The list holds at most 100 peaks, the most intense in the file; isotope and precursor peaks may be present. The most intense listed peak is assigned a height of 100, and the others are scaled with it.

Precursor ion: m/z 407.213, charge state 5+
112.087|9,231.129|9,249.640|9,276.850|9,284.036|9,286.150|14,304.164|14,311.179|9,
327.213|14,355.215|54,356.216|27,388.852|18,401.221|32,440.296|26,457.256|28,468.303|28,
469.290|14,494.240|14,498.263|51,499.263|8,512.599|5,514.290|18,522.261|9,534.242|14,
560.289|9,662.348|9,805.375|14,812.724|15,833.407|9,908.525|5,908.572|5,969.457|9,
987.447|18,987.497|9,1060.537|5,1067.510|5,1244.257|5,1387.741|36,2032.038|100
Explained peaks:
304.16,y2
401.22,y3
498.26,y4
249.64,y4(2+)
987.45,y9
494.24,y9(2+)
522.26,y14(3+)
355.22,b3
468.30,b4
908.53,b8
1387.74,b13
286.15,y2-H2O
969.46,y9-H2O
514.29,b9-H2O(2+)
327.21,a3
112.09,R-NH3 immonium
356.22,b3+i
499.26,y4+i
Best hit: RPTLPTNKHPSASM[+15.9949]PPER
Probability correct: 0.90
Also possible: none in contention
Formula: C86H142N28O27S; Theoretical neutral mass: 2031.0320 Da; Bonds covered: 8 of 17; Precursor neutral mass: 2031.029 Da; Order taken from the database: R1-T3, P5-K8, P10-S13, E17-R18

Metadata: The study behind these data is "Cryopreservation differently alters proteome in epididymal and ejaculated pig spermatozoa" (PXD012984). organism=Sus scrofa domesticus. Recorded for this sample: material: spermatozoa. The peptides come from proteins digested with trypsin. Instrument of acquisition: TripleTOF 5600.